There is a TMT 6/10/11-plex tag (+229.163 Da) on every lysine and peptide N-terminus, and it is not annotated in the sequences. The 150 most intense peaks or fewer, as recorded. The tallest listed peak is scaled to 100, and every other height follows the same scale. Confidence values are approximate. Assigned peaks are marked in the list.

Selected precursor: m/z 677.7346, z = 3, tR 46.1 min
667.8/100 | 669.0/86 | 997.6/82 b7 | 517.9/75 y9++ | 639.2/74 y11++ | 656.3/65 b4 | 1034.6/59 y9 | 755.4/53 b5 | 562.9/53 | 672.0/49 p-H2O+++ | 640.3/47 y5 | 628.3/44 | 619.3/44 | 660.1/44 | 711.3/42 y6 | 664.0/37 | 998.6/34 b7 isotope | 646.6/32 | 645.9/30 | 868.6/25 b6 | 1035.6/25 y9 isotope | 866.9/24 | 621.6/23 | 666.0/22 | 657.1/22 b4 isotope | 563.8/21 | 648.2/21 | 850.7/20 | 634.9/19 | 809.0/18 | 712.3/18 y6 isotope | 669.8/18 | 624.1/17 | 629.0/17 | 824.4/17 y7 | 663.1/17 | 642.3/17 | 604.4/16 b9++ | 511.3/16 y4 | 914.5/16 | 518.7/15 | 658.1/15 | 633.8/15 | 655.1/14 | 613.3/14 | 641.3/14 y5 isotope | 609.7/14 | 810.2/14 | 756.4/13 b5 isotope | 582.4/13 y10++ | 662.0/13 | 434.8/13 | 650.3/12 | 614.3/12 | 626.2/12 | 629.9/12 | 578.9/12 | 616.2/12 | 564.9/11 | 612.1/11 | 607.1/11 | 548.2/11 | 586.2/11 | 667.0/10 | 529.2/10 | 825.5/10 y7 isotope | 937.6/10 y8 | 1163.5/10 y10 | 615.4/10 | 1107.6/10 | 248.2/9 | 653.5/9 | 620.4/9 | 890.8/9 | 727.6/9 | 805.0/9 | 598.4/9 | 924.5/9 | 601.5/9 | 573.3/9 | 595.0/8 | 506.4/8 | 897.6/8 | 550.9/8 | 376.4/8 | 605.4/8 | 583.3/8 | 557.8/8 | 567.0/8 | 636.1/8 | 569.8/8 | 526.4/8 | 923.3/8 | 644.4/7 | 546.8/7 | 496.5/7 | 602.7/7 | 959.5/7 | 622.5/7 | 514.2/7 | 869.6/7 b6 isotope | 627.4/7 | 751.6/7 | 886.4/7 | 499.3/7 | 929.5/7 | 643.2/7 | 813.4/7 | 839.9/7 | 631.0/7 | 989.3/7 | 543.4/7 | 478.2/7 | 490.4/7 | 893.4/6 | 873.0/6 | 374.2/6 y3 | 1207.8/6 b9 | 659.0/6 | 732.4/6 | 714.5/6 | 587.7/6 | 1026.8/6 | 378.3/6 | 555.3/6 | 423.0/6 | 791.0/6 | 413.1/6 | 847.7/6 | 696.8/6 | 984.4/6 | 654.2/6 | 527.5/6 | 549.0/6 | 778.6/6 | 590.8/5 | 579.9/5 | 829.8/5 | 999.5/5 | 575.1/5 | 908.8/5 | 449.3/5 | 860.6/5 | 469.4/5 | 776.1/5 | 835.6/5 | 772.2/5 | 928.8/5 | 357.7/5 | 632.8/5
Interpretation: ALIEVLQ(deam)PLIAEHQAR
ID confidence: almost certain, 99%
Other contenders: none
Theoretical neutral mass: 2030.1727 Da | Intensity explained: 34% | Protein match: Tryptophan--tRNA ligase, cytoplasmic (WARS1, P23381) | Taxon: Homo sapiens | Observed mass: 2030.182 Da

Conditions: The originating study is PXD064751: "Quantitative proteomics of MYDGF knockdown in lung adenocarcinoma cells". The sample was taken from Homo sapiens. The study examines which biological processes MYDGF regulates in lung cells, following its identification as a candidate regulator in EGFR wild-type lung adenocarcinoma. Cells from a normal lung fibroblast line, an EGFR wild-type and an EGFR-mutant adenocarcinoma line were treated with control or MYDGF siRNA and compared by TMT 6-plex proteomics. All six runs are strong cation exchange fractions of one pooled TMT mix. Enzymatic digestion was performed using trypsin. The instrument was Orbitrap Fusion Lumos, and the fragmentation method was CID. Low-resolution MS/MS; allow 0.5 m/z on fragment masses.